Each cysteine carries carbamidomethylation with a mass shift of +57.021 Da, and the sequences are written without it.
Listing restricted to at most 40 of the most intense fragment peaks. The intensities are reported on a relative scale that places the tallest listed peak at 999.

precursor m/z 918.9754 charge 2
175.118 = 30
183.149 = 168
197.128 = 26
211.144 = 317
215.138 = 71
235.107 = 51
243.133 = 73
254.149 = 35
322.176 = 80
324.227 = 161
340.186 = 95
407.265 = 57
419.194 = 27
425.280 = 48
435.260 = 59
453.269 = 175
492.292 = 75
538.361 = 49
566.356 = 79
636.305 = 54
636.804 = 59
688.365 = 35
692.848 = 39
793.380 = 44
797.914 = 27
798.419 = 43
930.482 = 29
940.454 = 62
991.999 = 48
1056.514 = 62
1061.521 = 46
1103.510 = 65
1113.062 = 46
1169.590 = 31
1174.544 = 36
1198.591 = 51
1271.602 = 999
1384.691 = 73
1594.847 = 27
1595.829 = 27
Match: ELPLLPAYFGEDGIFR
Estimated probability: 99%
PTMs: none
Elemental formula: C88H129N19O24
Mass error: -5.2 ppm
Bond coverage: 10 of 15
Order not fixed by the main ion series: E1-L2, G10-D12, G13-F15
Marked peaks: y1 (175.118), internal LP-CO (183.149), internal LP (211.144), a2 (215.138), internal AY (235.107), b2 (243.133), b3-H2O (322.176), internal LPL (324.227), b3 (340.186), b4-H2O (435.260), b4 (453.269), y4 (492.292), a5 (538.361), b5 (566.356), y11²⁺ (636.305), y11²⁺+i (636.804), y12²⁺ (692.848), y7 (793.380), y14²⁺ (797.914), y14²⁺+i (798.419), y8 (940.454), y9 (1103.510), y10 (1174.544), y11 (1271.602), y12 (1384.691)
Likely co-fragmented peptide: ITGM[Oxidation]LLEIDNSELLHMLESPESLR (3+, m/z 919.46): b4 (419.194), y6 (688.365), y8 (930.482), y9 (1061.521), y10 (1198.591)

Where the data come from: This one is from Cricetulus griseus. Experimental condition: strain: CHO-K1 (monoclonal antibody producing); material: cells; medium: SFM-II; treatment: temperature shift to 31 °C. Peptides were generated by digestion with trypsin. Fragment spectra were generated by HCD and measured on Orbitrap Eclipse.